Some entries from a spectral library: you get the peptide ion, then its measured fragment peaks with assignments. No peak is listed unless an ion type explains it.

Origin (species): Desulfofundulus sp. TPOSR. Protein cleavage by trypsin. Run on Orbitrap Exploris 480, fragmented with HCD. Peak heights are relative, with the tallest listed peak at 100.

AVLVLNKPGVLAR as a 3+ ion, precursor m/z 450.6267
612.3846|100 = y6
143.1183|54 = a2
185.1655|47 = internal VL-CO
171.1134|29 = b2
484.3078|27 = y9(2+)
533.8417|24 = y10(2+)
213.1602|21 = internal VL
854.5234|17 = y8
590.3845|17 = y11(2+)
243.1462|12 = internal NK
740.4821|11 = y7
284.1977|10 = b3
967.6089|10 = y9
370.7428|9 = y7(2+)
175.1199|9 = y1
427.7666|8 = y8(2+)
228.1357|6 = internal LN
515.3323|5 = y5
475.7968|4 = y9-NH3(2+)
356.2308|4 = y10(3+)
581.8755|3 = y11-NH3(2+)
Certainty: 99%

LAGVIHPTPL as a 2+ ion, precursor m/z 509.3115
157.1343|100 = a2
229.1560|93 = y2
833.4918|93 = y8
904.5339|60 = y9
407.2415|58 = internal GVIH
185.1294|55 = b2
110.0717|27 = Imm-H
427.2565|25 = y4
242.1514|19 = b3
677.3953|19 = y6
564.3117|18 = y5
228.1357|16 = internal AGV
546.3029|13 = y5-H2O
Certainty: 99%

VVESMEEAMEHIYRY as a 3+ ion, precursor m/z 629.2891
171.1502|100 = a2
199.1454|45 = b2
844.3601|37 = y13(2+)
1011.4776|36 = y7
779.8492|35 = y12(2+)
1082.5104|34 = y8
751.3937|28 = y5
501.2502|27 = y3
1211.5656|26 = y9
835.8543|25 = y13-NH3(2+)
104.0536|24 = Imm-M
880.4372|23 = y6
614.3394|16 = y4
Certainty: 99%